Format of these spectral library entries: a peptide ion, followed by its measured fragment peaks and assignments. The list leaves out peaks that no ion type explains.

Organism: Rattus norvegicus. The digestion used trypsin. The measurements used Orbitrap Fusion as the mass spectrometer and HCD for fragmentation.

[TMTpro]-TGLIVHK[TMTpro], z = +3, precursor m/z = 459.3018
209.140 3 int(VH-CO)
237.135 7 int(VH)
284.197 1 int(GLI)
294.693 45 y2²⁺
305.214 20 whole tag
344.227 3 y3²⁺
378.267 1 a1
406.262 11 b1
434.293 1 y1-NH3
445.273 3 b2-H2O
451.320 63 y1
463.283 59 b2
548.373 42 a3
570.368 3 y2-H2O
576.367 100 b3
588.379 34 y2
661.457 10 a4
687.447 7 y3
689.452 38 b4
760.525 2 a5
788.520 7 b5
800.532 1 y4
Match confidence: almost certain, 99%

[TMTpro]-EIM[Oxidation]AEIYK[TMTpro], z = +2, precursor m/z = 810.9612
261.127 1 int(IM[Oxidation])
305.214 21 whole tag
348.122 2 int(M[Oxidation]AE)
406.262 18 a1
434.257 79 b1
451.320 50 y1
461.206 3 int(IM[Oxidation]AE)
519.346 43 a2
547.341 36 b2
614.383 50 y2
630.378 18 b3-CH4SO
694.376 10 b3
701.415 13 b4-CH4SO
727.467 24 y3
737.419 1 a4
765.413 6 b4
778.962 100 precursor-CH4SO²⁺
801.956 2 precursor-H2O²⁺
830.457 42 b5-CH4SO
838.499 2 y4-H2O
856.509 12 y4
866.459 3 a5
894.456 17 b5
909.533 1 y5-H2O
927.546 12 y5
943.541 26 b6-CH4SO
979.542 2 a6
1007.539 10 b6
1010.584 16 y6-CH4SO
1074.579 3 y6
1106.604 12 b7-CH4SO
1123.667 10 y7-CH4SO
1170.604 3 b7
1187.664 2 y7
Match confidence: almost certain, 99%